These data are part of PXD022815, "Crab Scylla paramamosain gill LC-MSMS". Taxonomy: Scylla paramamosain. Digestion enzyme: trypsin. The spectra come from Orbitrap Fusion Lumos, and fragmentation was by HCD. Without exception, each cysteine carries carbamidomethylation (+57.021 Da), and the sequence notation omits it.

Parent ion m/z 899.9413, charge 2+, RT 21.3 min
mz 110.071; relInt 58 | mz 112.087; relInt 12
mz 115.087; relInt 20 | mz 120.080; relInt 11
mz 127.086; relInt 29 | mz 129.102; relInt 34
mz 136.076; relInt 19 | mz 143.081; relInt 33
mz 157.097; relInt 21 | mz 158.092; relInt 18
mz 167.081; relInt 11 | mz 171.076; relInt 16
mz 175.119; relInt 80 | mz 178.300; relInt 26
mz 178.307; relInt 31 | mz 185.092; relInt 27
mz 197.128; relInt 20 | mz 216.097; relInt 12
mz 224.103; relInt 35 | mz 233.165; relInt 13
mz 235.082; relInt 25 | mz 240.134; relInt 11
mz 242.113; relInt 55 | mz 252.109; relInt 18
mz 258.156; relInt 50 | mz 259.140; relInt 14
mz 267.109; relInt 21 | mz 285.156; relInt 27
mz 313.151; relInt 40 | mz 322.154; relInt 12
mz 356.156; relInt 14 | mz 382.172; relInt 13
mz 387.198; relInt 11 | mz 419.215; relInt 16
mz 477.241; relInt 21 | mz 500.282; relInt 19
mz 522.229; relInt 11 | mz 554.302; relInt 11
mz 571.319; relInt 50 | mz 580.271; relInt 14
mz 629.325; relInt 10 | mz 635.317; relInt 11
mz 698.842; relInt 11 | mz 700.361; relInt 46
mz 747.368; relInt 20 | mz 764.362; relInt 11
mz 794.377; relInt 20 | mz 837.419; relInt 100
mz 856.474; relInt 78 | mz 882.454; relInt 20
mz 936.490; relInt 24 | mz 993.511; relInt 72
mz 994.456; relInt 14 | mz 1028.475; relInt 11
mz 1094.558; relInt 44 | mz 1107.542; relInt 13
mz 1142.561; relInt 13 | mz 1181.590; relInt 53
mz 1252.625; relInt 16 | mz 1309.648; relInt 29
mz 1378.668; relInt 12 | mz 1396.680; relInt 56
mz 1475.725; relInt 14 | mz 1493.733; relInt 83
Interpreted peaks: 175.119 y1+, 322.154 y2+, 635.317 y5+, 764.362 y6+, 143.081 b2+, 158.092 y1-NH3+, 258.156 y2-CH4SO+, 387.198 y3-CH4SO+, 500.282 y4-CH4SO+, 571.319 y5-CH4SO+, 700.361 y6-CH4SO+, 837.419 y7-CH4SO+, 936.490 y8-CH4SO+, 993.511 y9-CH4SO+, 1094.558 y10-CH4SO+, 1181.590 y11-CH4SO+, 1252.625 y12-CH4SO+, 1309.648 y13-CH4SO+, 1396.680 y14-CH4SO+, 1493.733 y15-CH4SO+, 115.087 a2+, 110.071 imm. H, 112.087 imm. R-NH3
Best hit: AAVPSGASTGVHEALEM[+15.9949]R 0.80 / HPGKCPSVRSTCTGVR 0.05
More than one peptide fits the precursor and some of the fragments.
Neutral mass: 1797.868 Da